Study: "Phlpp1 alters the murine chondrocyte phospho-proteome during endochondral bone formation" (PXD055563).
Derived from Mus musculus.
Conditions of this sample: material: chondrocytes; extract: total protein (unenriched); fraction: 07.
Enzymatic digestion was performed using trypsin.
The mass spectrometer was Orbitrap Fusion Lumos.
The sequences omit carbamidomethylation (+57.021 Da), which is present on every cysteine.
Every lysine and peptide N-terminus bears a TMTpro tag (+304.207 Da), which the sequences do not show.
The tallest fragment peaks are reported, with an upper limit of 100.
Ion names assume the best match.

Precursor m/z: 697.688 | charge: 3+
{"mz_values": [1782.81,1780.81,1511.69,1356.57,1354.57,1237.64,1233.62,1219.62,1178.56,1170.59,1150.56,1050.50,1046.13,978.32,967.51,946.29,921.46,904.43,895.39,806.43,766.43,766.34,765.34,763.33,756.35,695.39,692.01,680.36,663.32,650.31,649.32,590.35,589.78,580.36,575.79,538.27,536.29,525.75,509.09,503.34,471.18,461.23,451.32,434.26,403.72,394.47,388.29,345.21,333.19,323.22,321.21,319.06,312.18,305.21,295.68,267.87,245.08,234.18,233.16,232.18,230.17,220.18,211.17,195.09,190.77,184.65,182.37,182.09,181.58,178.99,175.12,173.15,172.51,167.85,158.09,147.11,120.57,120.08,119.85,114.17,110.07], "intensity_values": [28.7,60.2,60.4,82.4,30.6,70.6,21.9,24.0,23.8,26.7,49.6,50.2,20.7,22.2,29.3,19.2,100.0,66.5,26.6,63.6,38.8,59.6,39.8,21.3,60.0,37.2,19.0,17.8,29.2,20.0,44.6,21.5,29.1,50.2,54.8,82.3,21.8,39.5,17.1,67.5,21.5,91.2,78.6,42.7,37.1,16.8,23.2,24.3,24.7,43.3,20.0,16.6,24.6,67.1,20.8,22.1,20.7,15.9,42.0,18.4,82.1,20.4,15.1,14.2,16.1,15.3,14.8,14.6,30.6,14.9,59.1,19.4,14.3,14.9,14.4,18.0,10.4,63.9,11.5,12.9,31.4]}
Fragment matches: 451.32: y1 | 580.36: y2 | 695.39: y3 | 766.43: y4 | 1170.59: y7 | 434.26: b1 | 295.68: b2²⁺ | 806.43: b4 | 403.72: b4²⁺ | 921.46: b5 | 461.23: b5²⁺ | 1050.50: b6 | 525.75: b6²⁺ | 1178.56: b7 | 589.78: b7²⁺ | 663.32: b8²⁺ | 1511.69: b10 | 756.35: b10²⁺ | 904.43: b5-NH3 | 1150.56: a7 | 692.01: precursor-NH3³⁺ | 120.08: immonium F | 305.21: whole tag
Putative peptide: ERTDDEQFADEK (confidence 99%)
Mods: only the fixed ones
Matched intensity: 40%
Protein: Calcium-binding protein 39-like (Cab39l, Q9DB16)
Order not fixed by the main ion series: T3-D4